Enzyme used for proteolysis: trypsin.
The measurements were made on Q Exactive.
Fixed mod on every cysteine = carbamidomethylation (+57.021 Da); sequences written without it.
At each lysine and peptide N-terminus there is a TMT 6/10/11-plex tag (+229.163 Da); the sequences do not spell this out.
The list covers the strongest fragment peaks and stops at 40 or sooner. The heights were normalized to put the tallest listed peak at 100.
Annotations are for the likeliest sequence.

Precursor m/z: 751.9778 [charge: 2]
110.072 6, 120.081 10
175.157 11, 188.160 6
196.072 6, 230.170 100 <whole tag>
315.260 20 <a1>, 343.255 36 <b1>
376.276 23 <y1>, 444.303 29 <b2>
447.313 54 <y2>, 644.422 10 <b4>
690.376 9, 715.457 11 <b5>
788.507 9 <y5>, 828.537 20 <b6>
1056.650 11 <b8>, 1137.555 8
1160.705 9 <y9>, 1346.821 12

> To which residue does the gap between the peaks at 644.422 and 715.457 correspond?
Gap of 71.035 observed, consistent with residue mass 71.037 for alanine (A).

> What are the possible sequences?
{"LTLSALIDAK": "99%"}

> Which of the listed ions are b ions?
b1, b2, b4, b5, b6 and b8.

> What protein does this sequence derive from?
Non-selective voltage-gated ion channel VDAC3 (vdac3, B0R197), residues 292 to 301.

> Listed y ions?
y1, y2, y5 and y9.

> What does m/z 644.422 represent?
m/z 644.422 is labelled b4, which refers to the first 4 residues (LTLS), charge 1+.